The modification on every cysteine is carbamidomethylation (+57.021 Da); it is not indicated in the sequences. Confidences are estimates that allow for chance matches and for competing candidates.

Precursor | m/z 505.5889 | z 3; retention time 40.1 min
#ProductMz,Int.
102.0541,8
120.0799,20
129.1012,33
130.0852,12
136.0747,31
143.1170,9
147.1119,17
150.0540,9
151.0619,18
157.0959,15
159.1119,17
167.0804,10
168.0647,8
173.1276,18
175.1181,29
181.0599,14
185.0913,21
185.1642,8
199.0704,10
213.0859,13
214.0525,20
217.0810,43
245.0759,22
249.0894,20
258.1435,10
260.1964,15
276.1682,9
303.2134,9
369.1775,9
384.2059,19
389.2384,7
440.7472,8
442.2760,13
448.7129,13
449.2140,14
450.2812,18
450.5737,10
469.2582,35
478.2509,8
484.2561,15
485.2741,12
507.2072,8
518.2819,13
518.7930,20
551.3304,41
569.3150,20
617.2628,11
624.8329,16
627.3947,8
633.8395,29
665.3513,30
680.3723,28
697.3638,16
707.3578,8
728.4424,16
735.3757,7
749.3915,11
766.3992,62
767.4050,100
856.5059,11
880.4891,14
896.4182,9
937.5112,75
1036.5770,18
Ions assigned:
y1 +R	175.1181
y2 +K	303.2134
y3 +F	450.2812
y4 +T	551.3304
y4(2+)	276.1682
y5 +E	680.3723
y6 +S	767.4050
y6(2+)	384.2059
y7 +L	880.4891
y7(2+)	440.7472
y8 +G	937.5112
y8(2+)	469.2582
y9 +V	1036.5770
y9(2+)	518.7930
y10(2+) +T	569.3150
y11(2+) +E	633.8395
y12(2+) +M[+15.9949]	707.3578
b2 +TM[+15.9949]	249.0894
y6-H2O	749.3915
y11-H2O(2+)	624.8329
b2-CH4SO	185.0913
b6-H2O	617.2628
precursor-CH4SO(3+)	484.2561
internal VG-CO	129.1012
internal VG	157.0959
internal SE-H2O	199.0704
internal SE	217.0810
internal TVG	258.1435
immonium E	102.0541
immonium F	120.0799
Sequence: TM[+15.9949]ETVGLSETFKR (prob. 0.99)
PTMs: oxidation on M2; Formula: C64H107N17O23S; Calculated mass: 1513.7446 Da; Precursor error: +0.1 ppm; Explained intensity: 58%; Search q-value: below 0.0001; Source protein: CTPxI (KIW84_031560, A0A9D4XQU6); Organism: Pisum sativum; Neutral mass: 1513.745 Da

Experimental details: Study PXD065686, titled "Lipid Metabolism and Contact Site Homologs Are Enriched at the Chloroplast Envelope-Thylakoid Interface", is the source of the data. The sample comes from Lathyrus oleraceus. Conditions of this sample: material: chloroplast membrane fraction; extract: sucrose gradient membrane fraction, in-gel tryptic digest. Protease: trypsin. The mass spectrometer used for acquisition was Orbitrap Eclipse.